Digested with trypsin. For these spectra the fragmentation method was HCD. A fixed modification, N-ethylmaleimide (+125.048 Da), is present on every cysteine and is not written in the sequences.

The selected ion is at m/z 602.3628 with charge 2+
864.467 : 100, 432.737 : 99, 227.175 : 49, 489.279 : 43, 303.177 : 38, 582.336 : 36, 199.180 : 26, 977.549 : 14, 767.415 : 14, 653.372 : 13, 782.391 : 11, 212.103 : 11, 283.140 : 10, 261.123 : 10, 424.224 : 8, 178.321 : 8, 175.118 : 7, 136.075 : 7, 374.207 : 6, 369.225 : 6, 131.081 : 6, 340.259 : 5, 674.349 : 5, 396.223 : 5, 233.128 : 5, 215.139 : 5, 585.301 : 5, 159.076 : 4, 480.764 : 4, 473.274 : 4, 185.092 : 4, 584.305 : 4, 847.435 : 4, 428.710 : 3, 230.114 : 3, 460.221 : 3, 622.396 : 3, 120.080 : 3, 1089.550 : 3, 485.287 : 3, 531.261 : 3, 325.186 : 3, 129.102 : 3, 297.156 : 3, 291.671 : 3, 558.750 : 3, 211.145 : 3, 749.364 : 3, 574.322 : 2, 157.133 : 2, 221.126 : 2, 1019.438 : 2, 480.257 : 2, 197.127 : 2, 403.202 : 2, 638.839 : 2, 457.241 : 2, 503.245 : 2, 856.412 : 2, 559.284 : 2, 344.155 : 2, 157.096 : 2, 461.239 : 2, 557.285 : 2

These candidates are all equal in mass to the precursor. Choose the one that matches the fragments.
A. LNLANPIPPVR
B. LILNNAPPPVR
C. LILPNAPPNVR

Option: C; peptide: LILPNAPPNVR.

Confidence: very high, 99%
Labelled peaks: y1 (175.12) | a2 (199.18) | internal LP (211.15) | internal PN (212.10) | b2 (227.18) | internal PNA (283.14) | y5++ (291.67) | internal LPN (325.19) | b3 (340.26) | internal LPNA (396.22) | y8-NH3++ (424.22) | y8++ (432.74) | y9-NH3++ (480.76) | y4 (485.29) | y9++ (489.28) | y5 (582.34) | b6 (622.40) | y6 (653.37) | y7 (767.42) | y8-NH3 (847.44) | y8 (864.47) | y9 (977.55)